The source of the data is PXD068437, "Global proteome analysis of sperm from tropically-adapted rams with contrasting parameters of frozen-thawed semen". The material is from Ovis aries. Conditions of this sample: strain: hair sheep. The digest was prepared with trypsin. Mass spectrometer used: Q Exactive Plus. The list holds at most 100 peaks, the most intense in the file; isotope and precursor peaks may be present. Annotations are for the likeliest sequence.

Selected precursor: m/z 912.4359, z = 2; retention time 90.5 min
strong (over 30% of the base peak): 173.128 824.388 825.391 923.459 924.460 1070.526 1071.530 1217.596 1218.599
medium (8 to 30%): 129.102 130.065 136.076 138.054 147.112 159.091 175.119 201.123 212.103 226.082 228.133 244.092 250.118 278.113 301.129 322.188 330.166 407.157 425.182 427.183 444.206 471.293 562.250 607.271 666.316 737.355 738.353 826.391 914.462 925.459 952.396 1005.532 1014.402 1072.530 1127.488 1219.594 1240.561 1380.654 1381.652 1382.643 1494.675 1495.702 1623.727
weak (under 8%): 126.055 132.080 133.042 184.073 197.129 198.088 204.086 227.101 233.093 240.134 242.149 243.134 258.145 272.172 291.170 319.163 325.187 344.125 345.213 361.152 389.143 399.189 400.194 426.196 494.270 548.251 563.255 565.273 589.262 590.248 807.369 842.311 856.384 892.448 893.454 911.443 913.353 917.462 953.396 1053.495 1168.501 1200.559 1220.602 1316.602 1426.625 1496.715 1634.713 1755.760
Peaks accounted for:
immonium Y: 136.076
a2: 173.128
y1: 175.119
b2: 201.123
EN-H2O internal: 226.082
VSA-H2O internal: 240.134
LE internal: 243.134
EN internal: 244.092
NY-CO internal: 250.118
VSA internal: 258.145
NY internal: 278.113
y2: 322.188
b3: 330.166
ENY-H2O internal: 389.143
ENY internal: 407.157
NYF internal: 425.182
b4-H2O: 426.196
b4-NH3: 427.183
b4: 444.206
y4-NH3: 548.251
y4: 565.273
b5-H2O: 589.262
b5-NH3: 590.248
b5: 607.271
y5: 666.316
y6: 737.355
y6 13C: 738.353
y7-NH3: 807.369
y7: 824.388
y7 13C: 825.391
y7 13C2: 826.391
y8: 923.459
y8 13C: 924.460
y8 13C2: 925.459
y9-NH3: 1053.495
y9: 1070.526
y9 13C: 1071.530
y9 13C2: 1072.530
y10-NH3: 1200.559
y10: 1217.596
y10 13C: 1218.599
y10 13C2: 1219.594
y10 13C3: 1220.602
y11: 1380.654
y11 13C: 1381.652
y12: 1494.675
y13: 1623.727
Rank 1: SLENYFFVSATNEFR
Match confidence: 0.99
Precursor error: +2.5 ppm; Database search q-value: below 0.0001; Observed mass: 1822.857 Da